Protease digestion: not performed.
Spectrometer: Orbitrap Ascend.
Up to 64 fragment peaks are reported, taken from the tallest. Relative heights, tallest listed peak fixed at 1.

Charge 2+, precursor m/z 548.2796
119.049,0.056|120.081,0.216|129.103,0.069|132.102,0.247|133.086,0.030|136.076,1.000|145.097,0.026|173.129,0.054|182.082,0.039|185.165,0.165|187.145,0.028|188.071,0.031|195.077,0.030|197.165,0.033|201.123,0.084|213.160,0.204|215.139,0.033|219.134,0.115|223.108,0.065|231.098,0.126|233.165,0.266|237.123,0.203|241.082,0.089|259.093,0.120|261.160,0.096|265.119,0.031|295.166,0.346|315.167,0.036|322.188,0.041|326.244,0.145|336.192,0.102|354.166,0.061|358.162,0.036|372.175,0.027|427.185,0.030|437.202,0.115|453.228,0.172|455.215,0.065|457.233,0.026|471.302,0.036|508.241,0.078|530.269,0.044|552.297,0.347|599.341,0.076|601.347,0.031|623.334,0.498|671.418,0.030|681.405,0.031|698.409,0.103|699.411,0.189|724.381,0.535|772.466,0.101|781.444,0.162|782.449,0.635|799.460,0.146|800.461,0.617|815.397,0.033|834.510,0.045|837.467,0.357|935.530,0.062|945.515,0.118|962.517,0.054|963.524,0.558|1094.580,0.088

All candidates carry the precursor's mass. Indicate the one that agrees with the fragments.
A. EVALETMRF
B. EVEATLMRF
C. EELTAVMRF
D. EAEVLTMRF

Option C.

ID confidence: confident, 99%
Explained peaks: 724.381 is y6+, 623.334 is y5+, 837.467 is y7+, 552.297 is y4+, 120.081 is immonium F, 453.228 is y3+, 231.098 is a2+, 259.093 is b2+, 241.082 is b2-H2O+, 455.215 is b4-H2O+, 354.166 is b3-H2O+, 322.188 is y2+, 372.175 is b3+
Likely also present: KLLDEVTYL (2+, m/z 547.31): 132.102 is y1+, 295.166 is y2+, 599.341 is b5+, 698.409 is b6+, 799.460 is b7+, 962.517 is b8+